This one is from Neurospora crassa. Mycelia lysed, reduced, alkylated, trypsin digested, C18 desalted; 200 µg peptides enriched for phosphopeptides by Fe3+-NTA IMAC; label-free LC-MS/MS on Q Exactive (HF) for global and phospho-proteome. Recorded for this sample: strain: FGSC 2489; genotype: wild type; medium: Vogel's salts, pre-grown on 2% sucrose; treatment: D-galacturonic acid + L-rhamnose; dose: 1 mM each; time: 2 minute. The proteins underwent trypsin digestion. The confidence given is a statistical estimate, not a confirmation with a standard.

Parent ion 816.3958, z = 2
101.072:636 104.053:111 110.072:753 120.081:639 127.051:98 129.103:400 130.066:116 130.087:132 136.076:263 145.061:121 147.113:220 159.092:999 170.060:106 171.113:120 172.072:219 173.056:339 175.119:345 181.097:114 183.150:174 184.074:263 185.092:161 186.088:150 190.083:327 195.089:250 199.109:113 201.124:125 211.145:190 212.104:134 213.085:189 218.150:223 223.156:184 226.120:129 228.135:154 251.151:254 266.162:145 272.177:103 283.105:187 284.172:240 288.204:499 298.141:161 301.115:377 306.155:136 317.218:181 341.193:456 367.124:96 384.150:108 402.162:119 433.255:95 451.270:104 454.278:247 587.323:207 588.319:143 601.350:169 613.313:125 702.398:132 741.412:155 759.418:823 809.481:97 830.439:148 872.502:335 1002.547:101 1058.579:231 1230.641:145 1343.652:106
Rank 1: DGQTGDWIGTFLGHK [0.99]
PTMs: none
Theoretical neutral mass: 1630.7740 Da
Explained intensity: 58%
Protein: Serine-threonine kinase receptor-associated protein (NCU00879, V5IQ04)
Location: 50-64
Species: Neurospora crassa
Observed mass: 1630.777 Da
Order taken from the database: D1-G2, G5-D6
Peak assignments: 101.072 [imm. Q], 110.072 [imm. H], 120.081 [imm. F], 129.103 [y1-H2O], 130.087 [y1-NH3], 145.061 [a2], 147.113 [y1], 159.092 [imm. W], 171.113 [int IG], 173.056 [b2], 186.088 [int GQ], 195.089 [int GH], 266.162 [y2-H2O], 283.105 [b3-H2O], 284.172 [y2], 301.115 [b3], 341.193 [y3], 384.150 [b4-H2O], 402.162 [b4], 454.278 [y4], 601.350 [y5], 702.398 [y6], 741.412 [y7-H2O], 759.418 [y7], 872.502 [y8], 1058.579 [y9], 1230.641 [y11]